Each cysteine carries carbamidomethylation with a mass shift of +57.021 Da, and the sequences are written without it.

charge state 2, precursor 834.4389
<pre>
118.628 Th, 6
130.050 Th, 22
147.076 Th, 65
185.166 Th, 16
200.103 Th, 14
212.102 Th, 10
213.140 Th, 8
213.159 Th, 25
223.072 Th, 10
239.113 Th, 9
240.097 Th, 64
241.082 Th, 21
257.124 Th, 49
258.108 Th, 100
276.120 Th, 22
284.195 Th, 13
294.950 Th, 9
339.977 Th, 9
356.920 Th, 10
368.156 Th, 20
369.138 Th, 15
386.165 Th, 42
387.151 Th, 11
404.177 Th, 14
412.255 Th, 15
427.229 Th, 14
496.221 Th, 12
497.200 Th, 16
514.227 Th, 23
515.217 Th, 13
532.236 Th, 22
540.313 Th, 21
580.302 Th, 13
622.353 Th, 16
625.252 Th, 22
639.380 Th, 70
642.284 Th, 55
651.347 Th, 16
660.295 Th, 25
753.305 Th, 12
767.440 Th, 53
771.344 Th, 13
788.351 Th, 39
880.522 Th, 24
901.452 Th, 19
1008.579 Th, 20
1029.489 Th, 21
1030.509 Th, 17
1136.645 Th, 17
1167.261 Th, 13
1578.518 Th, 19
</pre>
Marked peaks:
y1 147.08
y2 276.12
y3 404.18
y4 532.24
y5 660.30
y6 788.35
y8 1029.49
b2 213.16
b3 284.20
b4 412.26
b5 540.31
b6 639.38
b7 767.44
b8 880.52
b9 1008.58
b10 1136.65
y1-17 130.05
y2-18 258.11
y3-18 386.17
y3-17 387.15
y4-18 514.23
y5-18 642.28
b6-17 622.35
a2 185.17
int AQ 200.10
int QQ 257.12
int AQQV 427.23
Matches: {"VIAQQVQLQQQQEQ": "very strong, 99%"}
Elemental formula: C70H118N22O25
Calculated mass: 1666.8638 Da
Explained intensity: 69%
Bond coverage: 12 of 13
Protein: Transcription factor AP-4 (TFAP4, Q01664)
Protein positions: 190-203
Residues the ladder does not order: V1-I2

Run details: The sample was obtained from Homo sapiens. Tandem mass spectra were obtained by HCD.